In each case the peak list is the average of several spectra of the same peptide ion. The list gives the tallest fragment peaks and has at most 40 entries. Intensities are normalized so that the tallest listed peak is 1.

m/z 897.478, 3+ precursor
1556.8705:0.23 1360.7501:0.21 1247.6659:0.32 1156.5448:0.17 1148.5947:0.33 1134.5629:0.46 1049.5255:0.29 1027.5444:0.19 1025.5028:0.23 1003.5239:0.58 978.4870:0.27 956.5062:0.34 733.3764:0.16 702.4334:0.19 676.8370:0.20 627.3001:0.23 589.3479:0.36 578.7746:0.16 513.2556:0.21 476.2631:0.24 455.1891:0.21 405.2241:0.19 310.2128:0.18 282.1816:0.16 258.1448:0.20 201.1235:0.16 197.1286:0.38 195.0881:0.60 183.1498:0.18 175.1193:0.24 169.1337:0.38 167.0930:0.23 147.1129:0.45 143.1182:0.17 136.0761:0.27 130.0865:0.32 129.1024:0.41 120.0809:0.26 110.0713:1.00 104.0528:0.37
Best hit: HGPLALIDADMPVIVVAPNNELLEK plus a sodium ion in place of a proton (+21.982 Da), site not determined - 0.99
Species: Escherichia coli
Fragment matches: 104.0528 = imm(M), 110.0713 = imm(H), 129.1024 = y1-H2O, 130.0865 = y1-NH3, 147.1129 = y1, 167.0930 = a2, 169.1337 = internal PV-CO, 195.0881 = b2, 197.1286 = internal PV, 258.1448 = y2-H2O, 282.1816 = internal PLA, 310.2128 = internal PVI, 405.2241 = b4, 476.2631 = b5, 589.3479 = b6, 702.4334 = b7, 978.4870 = y8, 1003.5239 = b10, 1049.5255 = y9, 1134.5629 = b11, 1148.5947 = y10, 1247.6659 = y11, 1360.7501 = y12, 1556.8705 = y14

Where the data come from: Species of origin: Escherichia coli. Fragmentation technique: HCD.